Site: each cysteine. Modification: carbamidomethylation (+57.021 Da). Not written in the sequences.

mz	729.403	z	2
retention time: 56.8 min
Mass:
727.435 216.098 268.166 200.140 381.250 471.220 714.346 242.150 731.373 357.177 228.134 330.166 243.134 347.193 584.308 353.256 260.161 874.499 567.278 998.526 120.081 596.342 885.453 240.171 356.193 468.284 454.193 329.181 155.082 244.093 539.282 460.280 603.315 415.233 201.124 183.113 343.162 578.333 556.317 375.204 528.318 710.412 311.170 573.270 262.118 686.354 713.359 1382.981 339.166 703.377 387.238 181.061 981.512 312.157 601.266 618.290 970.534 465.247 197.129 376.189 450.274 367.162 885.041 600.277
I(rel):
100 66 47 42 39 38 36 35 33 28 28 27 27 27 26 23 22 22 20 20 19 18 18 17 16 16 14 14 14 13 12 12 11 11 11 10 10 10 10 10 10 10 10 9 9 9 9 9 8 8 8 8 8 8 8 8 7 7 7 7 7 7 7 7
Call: NLQDLFPGIISQL
Confidence: firm
Could also be: nothing close
Formula: C67H108N16O20
Calculated mass: 1456.7926 Da
Explained intensity: 79%
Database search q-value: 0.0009
Stretches of unproven order: N1-L2, P7-G8, Q12-L13
Interpreted peaks:
260.161,y2
347.193,y3
460.280,y4
727.435,y7
874.499,y8
228.134,b2
356.193,b3
471.220,b4
584.308,b5
731.373,b6
885.453,b8
998.526,b9
242.150,y2-H2O
243.134,y2-NH3
329.181,y3-H2O
330.166,y3-NH3
710.412,y7-NH3
339.166,b3-NH3
454.193,b4-NH3
567.278,b5-NH3
713.359,b6-H2O
714.346,b6-NH3
981.512,b9-NH3
200.140,a2
703.377,a6
970.534,a9
155.082,internal-PG
183.113,internal-IS-H2O
201.124,internal-IS
216.098,internal-SQ
244.093,internal-QD
268.166,internal-PGI
357.177,internal-LQD
376.189,internal-DLF
381.250,internal-PGII
415.233,internal-LFPG
468.284,internal-PGIIS
596.342,internal-PGIISQ
120.081,F immonium

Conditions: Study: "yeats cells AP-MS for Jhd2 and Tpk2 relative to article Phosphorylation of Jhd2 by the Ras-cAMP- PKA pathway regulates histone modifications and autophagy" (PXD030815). Material from Saccharomyces cerevisiae was analysed. Proteolytic enzyme: trypsin. The peptide ions were fragmented by HCD; the mass spectrometer was Q Exactive HF.